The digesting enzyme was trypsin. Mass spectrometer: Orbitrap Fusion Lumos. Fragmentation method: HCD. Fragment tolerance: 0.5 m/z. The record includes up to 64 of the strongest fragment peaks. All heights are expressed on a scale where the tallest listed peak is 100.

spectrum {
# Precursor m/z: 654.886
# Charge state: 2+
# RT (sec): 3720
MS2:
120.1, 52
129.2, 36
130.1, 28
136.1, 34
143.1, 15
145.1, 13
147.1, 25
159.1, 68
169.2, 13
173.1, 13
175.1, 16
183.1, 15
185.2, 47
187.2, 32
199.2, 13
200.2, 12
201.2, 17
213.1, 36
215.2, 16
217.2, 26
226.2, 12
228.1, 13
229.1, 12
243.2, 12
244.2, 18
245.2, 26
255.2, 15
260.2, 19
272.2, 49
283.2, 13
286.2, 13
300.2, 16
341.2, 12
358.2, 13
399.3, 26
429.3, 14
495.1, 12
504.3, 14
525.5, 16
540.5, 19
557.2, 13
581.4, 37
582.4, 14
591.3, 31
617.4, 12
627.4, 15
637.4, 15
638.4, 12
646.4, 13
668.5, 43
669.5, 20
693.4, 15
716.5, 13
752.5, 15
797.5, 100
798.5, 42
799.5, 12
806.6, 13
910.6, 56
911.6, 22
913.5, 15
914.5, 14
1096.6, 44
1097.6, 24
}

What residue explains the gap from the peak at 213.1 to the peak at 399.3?
Peak-to-peak difference 186.2; matches tryptophan (W), residue mass 186.1.

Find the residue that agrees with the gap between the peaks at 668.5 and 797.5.
A residue mass of 129.0, that of glutamate (E), matches the observed gap of 129.0.

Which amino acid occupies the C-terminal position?
Arginine (R)

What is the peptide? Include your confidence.
LVWIESPVLPR (confidence 99%)

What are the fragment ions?
159.1	W immonium
175.1	y1
185.2	a2
213.1	b2
272.2	y2
399.3	b3
581.4	y5
582.4	y5 M+1
668.5	y6
669.5	y6 M+1
797.5	y7
798.5	y7 M+1
910.6	y8
911.6	y8 M+1
1096.6	y9
1097.6	y9 M+1

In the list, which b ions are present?
b2 and b3.